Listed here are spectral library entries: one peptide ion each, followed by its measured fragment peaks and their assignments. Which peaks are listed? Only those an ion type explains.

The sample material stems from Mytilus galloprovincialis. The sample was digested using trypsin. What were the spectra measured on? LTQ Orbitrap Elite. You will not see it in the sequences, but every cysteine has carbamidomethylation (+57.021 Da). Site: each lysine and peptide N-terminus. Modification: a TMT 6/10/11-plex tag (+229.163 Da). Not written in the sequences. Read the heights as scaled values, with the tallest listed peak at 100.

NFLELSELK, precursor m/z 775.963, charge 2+
(120.081 7) <Imm-F>
(230.170 100) <intact tag>
(316.218 24) <a1>
(344.213 50) <b1>
(376.275 27) <y1>
(463.286 33) <a2>
(489.360 17) <y2>
(491.281 45) <b2>
(576.367 9) <a3>
(604.365 28) <b3>
(618.402 11) <y3>
(705.436 26) <y4>
(716.379 5) <b4-NH3>
(733.408 57) <b4>
(818.518 18) <y5>
(846.488 16) <b5>
(933.521 11) <b6>
(947.560 8) <y6>
(1062.561 13) <b7>
Posterior probability: 99%

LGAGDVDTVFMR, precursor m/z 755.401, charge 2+
(112.087 6) <Imm-R-NH3>
(120.081 23) <Imm-F>
(158.093 10) <y1-NH3>
(175.119 45) <y1>
(230.170 100) <intact tag>
(244.093 5) <AGD internal>
(289.133 12) <y2-NH3>
(301.116 9) <GAGD internal>
(315.260 17) <a1>
(343.254 15) <b1>
(400.277 9) <b2>
(453.227 7) <y3>
(471.315 7) <b3>
(528.334 9) <b4>
(552.297 5) <y4>
(643.361 40) <b5>
(653.342 49) <y5>
(742.427 6) <b6>
(857.453 30) <b7>
(867.442 21) <y7>
(958.499 15) <b8>
(1167.538 14) <y11>
Posterior probability: 99%

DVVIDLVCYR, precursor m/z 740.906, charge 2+
(133.043 11) <Imm-C(cam)>
(136.076 26) <Imm-Y>
(158.092 10) <y1-NH3>
(175.119 31) <y1>
(199.145 8) <VV internal>
(229.118 9) <ID internal>
(230.170 30) <intact tag>
(296.107 20) <CY-CO internal>
(321.156 18) <y2-NH3>
(324.102 7) <CY internal>
(328.186 16) <VID internal>
(338.182 10) <y2>
(342.203 7) <IDL internal>
(345.197 68) <b1>
(416.271 21) <a2>
(427.255 6) <VVID internal>
(444.266 42) <b2>
(481.186 25) <y3-NH3>
(498.214 11) <y3>
(515.339 11) <a3>
(543.334 43) <b3>
(597.281 6) <y4>
(656.419 11) <b4>
(710.366 71) <y5>
(771.445 100) <b5>
(825.392 12) <y6>
(884.527 29) <b6>
(938.475 10) <y7>
(983.594 8) <b7>
(1037.537 11) <y8>
(1136.612 28) <y9>
Posterior probability: 99%